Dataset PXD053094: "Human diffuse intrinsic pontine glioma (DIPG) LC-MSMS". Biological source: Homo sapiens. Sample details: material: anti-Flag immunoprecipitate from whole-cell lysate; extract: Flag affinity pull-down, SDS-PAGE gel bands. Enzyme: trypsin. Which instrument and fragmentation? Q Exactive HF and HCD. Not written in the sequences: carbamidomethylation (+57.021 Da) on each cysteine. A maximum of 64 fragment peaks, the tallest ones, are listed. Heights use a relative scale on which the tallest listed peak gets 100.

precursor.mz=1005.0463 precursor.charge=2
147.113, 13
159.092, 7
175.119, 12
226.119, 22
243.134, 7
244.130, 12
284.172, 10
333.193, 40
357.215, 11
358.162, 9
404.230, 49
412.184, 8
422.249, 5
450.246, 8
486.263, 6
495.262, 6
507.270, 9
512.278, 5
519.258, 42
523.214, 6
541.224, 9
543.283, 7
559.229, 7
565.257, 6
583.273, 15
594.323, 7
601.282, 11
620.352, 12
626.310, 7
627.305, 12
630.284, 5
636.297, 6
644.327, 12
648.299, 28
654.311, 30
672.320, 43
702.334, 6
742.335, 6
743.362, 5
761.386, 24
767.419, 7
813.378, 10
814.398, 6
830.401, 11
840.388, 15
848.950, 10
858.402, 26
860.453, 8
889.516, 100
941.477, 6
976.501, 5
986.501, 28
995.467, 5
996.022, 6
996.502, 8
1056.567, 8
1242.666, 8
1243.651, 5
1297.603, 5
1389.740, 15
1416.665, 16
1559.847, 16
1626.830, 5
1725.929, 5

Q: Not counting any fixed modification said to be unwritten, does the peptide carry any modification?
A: No, nothing to report.

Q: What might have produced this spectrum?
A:
#1 VNVHGIFSVSSASLVEVHK, probability 99%

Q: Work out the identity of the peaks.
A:
147.113 → y_1
284.172 → y_2
512.278 → y_4
1056.567 → y_10
1242.666 → y_12
1389.740 → y_13
1559.847 → y_15
848.950 → y_16(2+)
450.246 → b_4
507.270 → b_5
620.352 → b_6
767.419 → b_7
1626.830 → b_16
1725.929 → b_17
495.262 → y_4-17
594.323 → y_5-17
422.249 → a_4